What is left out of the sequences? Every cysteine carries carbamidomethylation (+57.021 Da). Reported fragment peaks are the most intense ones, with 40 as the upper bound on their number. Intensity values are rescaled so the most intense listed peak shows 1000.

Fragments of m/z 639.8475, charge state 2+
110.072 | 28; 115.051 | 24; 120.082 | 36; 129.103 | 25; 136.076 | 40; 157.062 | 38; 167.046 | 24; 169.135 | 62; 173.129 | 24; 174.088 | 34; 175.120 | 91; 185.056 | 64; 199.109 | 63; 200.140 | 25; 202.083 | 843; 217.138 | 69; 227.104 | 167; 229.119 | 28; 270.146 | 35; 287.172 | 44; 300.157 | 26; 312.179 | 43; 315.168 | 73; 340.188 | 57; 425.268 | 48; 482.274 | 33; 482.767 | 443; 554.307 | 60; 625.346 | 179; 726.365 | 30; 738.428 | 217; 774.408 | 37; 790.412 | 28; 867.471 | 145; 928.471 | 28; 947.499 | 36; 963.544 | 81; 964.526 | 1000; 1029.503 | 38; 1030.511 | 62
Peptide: SNIPEIAQ(+0.98)LHR
Chance of being right: 0.99
Mods: deamidation on Q8
Share of listed intensity explained: 82%
Cleavages seen: 9 of 10
Protein: Pleckstrin homology domain-containing family G member 5 (PLEKHG5, O94827)
Position in protein: 385-395
Residues whose order the peaks leave open: S1-N2
Marked peaks: {"y1": 175.120, "y2": 312.179, "y3": 425.268, "y4": 554.307, "y5": 625.346, "y6": 738.428, "y7": 867.471, "y8": 964.526, "y8(2+)": 482.767, "b2": 202.083, "b3": 315.168, "y8-NH3": 947.499, "b2-NH3": 185.056, "a2": 174.088, "a3": 287.172, "int(PE-CO)": 199.109, "int(PE)": 227.104, "int(IPE)": 340.188, "imm. H": 110.072}

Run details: Taxonomy: Homo sapiens. Fragmentation | HCD.